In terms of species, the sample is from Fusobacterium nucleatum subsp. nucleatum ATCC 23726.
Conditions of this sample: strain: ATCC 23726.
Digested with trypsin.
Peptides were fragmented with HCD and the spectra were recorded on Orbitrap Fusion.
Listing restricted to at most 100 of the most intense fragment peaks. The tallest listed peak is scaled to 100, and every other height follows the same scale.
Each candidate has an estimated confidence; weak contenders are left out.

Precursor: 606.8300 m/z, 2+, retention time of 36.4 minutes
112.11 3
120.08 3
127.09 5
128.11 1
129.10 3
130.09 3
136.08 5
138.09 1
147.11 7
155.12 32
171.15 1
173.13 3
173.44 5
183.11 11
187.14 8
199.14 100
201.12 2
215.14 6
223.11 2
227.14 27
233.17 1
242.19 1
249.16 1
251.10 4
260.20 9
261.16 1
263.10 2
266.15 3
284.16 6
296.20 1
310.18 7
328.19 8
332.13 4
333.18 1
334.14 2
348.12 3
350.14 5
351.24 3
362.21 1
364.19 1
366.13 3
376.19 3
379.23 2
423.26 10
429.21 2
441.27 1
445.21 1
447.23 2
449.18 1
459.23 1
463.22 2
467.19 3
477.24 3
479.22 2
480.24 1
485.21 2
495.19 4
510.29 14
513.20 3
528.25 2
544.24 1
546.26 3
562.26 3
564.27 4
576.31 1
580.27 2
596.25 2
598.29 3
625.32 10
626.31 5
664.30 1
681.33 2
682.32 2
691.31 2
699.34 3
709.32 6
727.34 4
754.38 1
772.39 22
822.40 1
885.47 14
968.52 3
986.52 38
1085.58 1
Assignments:
ion	m/z
y1 +K	147.11
y2 +I	260.20
y3 +Y	423.26
y4 +S	510.29
y5 +D	625.32
y6 +F	772.39
y7 +L	885.47
y8 +T	986.52
b2 +(+26.02)-TV	227.14
b3 +T	328.19
b4 +L	441.27
y1-18	129.10
y1-17	130.09
y2-18	242.19
y6-18	754.38
y8-18	968.52
b3-18	310.18
a2	199.14
internal-VT-28	173.13
internal-VT-18	183.11
internal-TL-28	187.14
internal-VT	201.12
internal-TL	215.14
internal-SY-28	223.11
internal-SY	251.10
internal-FD	263.10
internal-FDS-18	332.13
internal-DSY-18	348.12
internal-FDS	350.14
internal-TLF	362.21
internal-SYI	364.19
internal-DSY	366.13
internal-LFD	376.19
internal-LFDS	463.22
internal-TLFD	477.24
internal-DSYI	479.22
internal-FDSY	513.20
imm(F)	120.08
imm(Y)	136.08
Putative peptide: (+26.02)-TVTLFDSYIK
Confidence in the match: 70%